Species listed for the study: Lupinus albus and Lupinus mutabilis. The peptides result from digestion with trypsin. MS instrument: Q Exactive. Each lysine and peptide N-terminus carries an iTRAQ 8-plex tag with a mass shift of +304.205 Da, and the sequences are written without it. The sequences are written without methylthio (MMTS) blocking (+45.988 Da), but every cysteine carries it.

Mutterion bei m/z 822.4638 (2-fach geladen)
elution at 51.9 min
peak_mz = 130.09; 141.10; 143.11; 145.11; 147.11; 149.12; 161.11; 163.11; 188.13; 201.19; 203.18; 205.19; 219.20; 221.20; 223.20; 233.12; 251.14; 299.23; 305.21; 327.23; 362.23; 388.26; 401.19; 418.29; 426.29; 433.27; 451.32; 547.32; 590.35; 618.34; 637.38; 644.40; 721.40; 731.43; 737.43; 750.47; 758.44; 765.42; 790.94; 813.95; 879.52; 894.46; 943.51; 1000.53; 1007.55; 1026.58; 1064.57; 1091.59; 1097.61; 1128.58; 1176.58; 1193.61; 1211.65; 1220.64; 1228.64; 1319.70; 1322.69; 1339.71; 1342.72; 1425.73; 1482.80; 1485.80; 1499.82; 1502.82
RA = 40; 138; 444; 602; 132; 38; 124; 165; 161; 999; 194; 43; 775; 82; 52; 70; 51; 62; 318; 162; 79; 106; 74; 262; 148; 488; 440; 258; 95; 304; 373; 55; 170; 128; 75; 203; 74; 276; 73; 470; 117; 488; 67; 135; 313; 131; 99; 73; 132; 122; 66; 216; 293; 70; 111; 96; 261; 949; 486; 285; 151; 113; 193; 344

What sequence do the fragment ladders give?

From precursor m/z 822.4638 and charge 2+, the neutral mass comes to 1642.913 Da.

y ions read from the C-terminal end; the starting point is water plus a proton (19.018):
y1 451.32: +432.30 = K(+304.21)
y(n) 637.38: +186.06 = perhaps W, or A + D, or E + G (order unknown)
y(n) 750.47: +113.09 = L/I
y(n) 879.52: +129.05 = E
y(n) 1026.58: +147.06 = F
y(n) 1097.61: +71.03 = A
y(n) 1211.65: +114.04 = N
The last y ion falls 432.27 short of MH+, which corresponds to Q with the terminal +304.21

b series, N-terminal end first, starting from the mass of a proton (1.007):
b1 433.27: +432.26 = Q with the terminal +304.21
b2 547.32: +114.05 = N
b3 618.34: +71.02 = A
b4 765.42: +147.08 = F
b5 894.46: +129.04 = E
b6 1007.55: +113.09 = L/I
b7 1064.57: +57.02 = G
b8 1193.61: +129.04 = E
MH+ - H2O - last b ion: 432.30 = K(+304.21)

It matches QNAFEIGEK, which is 1642.914 Da by calculation. Note that the steps do not separate L from I.

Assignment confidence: very high
Annotated peaks: [(305.21, "tag ion"), (433.27, "b1"), (451.32, "y1"), (547.32, "b2"), (590.35, "a3"), (618.34, "b3"), (637.38, "y3"), (737.43, "a4"), (750.47, "y4"), (765.42, "b4"), (813.95, "parent-NH3++"), (879.52, "y5"), (894.46, "b5"), (1007.55, "b6"), (1026.58, "y6"), (1064.57, "b7"), (1097.61, "y7"), (1176.58, "b8-NH3"), (1193.61, "b8"), (1211.65, "y8")]